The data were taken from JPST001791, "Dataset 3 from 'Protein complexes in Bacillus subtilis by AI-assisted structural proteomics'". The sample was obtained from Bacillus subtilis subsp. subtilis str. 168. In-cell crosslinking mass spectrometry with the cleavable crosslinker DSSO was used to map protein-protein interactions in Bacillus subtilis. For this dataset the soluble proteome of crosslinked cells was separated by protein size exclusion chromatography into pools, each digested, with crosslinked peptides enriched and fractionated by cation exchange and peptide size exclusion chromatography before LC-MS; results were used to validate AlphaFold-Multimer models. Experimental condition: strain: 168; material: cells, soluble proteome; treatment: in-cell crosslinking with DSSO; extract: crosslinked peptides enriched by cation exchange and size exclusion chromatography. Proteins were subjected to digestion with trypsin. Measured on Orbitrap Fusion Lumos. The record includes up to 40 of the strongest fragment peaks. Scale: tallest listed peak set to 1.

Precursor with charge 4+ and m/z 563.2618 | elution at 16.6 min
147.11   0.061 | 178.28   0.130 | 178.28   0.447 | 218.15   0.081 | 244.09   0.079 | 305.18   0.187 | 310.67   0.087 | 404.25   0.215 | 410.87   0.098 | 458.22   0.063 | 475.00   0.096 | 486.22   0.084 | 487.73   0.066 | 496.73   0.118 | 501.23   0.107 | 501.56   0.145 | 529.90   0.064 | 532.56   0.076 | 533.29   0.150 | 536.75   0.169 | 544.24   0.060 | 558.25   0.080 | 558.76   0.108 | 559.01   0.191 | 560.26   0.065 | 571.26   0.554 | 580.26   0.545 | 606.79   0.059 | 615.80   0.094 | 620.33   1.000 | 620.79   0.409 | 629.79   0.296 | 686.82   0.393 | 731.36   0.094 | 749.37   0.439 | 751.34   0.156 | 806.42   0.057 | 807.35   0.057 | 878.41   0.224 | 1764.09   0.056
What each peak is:
147.11: y1
218.15: y2
244.09: int NE
305.18: y3
310.67: y6++
404.25: y4
458.22: b13+++
486.22: b9++
487.73: y9-H2O++
496.73: y9++
501.23: b14+++
501.56: b14+++ iso1
533.29: y5
536.75: b10++
544.24: b15+++
558.76: precursor-H2O++++
559.01: precursor-NH3++++
560.26: b5
571.26: b11-H2O++
580.26: b11++
620.33: y6
620.79: b12-H2O++
629.79: b12++
686.82: b13++
731.36: y7-H2O
749.37: y7
751.34: b14++
807.35: b15-NH3++
878.41: y8
Top hit: DLHGHQPEGTSVNEESEVSAK
Estimated probability: 99%
Alternative assignments: none in contention
Modifications: none
Molecular formula: C92H144N28O38
Explained intensity: 83%
Cleavages seen: 13 of 20
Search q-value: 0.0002
Observed mass: 2249.018 Da